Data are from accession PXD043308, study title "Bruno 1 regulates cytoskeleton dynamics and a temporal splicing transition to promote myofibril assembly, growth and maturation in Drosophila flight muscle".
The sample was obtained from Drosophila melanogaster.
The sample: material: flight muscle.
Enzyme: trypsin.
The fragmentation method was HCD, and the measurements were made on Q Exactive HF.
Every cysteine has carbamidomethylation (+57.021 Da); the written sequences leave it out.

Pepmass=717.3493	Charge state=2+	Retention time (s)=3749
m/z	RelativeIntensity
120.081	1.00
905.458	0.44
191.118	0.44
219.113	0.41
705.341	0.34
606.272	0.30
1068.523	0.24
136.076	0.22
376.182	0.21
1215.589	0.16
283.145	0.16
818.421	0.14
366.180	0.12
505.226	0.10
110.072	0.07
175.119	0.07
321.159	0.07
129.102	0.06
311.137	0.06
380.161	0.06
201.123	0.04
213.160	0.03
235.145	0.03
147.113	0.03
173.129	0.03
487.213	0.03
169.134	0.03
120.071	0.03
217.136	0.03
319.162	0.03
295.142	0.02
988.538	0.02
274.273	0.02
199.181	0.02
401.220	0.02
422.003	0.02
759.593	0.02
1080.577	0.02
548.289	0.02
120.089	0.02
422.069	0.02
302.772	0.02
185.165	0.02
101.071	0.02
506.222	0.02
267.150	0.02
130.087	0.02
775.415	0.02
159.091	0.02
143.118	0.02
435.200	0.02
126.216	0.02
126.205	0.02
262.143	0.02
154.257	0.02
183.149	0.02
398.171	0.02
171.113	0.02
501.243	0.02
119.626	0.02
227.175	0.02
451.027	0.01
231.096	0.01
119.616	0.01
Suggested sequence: AFFYSIVTEGGDK
Confidence in the match: 0.99
PTMs: none
Molecular formula: C67H96N14O21
Calculated mass: 1432.6874 Da
Error: -2.4 ppm
Bond coverage: 11 of 12
Precursor neutral mass: 1432.684 Da
Assignments:
y1: 147.113
y2: 262.143
y3: 319.162
y4: 376.182
y5: 505.226
y6: 606.272
y7: 705.341
y8: 818.421
y9: 905.458
y10: 1068.523
y11: 1215.589
b2: 219.113
b3: 366.180
y1-H2O: 129.102
y1-NH3: 130.087
y5-H2O: 487.213
a2: 191.118
int(SI-CO): 173.129
int(IV-CO): 185.165
int(SI): 201.123
int(IV): 213.160
int(TE): 231.096
int(FF-CO): 267.150
int(FY-CO): 283.145
int(FF): 295.142
int(FY): 311.137
int(FYS-H2O): 380.161
int(FYS): 398.171
imm. F: 120.081
imm. Y: 136.076